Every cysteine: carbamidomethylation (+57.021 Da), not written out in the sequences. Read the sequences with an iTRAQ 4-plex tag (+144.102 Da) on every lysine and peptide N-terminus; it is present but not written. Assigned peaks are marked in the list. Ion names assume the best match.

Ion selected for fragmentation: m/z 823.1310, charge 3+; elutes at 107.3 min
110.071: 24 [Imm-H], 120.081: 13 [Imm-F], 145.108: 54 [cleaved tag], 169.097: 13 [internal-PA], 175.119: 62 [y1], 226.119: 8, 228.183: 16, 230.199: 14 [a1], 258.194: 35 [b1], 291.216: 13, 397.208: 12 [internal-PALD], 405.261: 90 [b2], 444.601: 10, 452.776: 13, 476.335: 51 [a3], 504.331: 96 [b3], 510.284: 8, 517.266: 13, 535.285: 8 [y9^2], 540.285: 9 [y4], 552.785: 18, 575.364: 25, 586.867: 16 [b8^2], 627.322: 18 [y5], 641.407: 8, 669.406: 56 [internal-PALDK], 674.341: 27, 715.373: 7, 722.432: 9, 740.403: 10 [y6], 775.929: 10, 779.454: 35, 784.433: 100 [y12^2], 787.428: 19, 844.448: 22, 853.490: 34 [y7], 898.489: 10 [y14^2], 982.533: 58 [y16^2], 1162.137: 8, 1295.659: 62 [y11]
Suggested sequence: LFVPALDKPETDLLSHLDR
Conf.: 99%
Modified residues: only the fixed ones; Elemental formula: C107[13C]6H183N27[15N]2O32; Calculated mass: 2466.3726 Da; Source protein: Dual specificity protein phosphatase 12 (DUSP12, Q9UNI6); Residues: 78-96; Neutral mass: 2466.371 Da

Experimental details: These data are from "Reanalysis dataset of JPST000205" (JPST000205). Organism of origin: Homo sapiens. Conditions of this sample: strain: HCT116; material: cells; health: colorectal cancer; itraq mix: metastatic clone (116, 117) vs non-metastatic parent clone (114, 115). The protein sample was treated with trypsin for digestion. Acquired on LTQ Orbitrap Velos.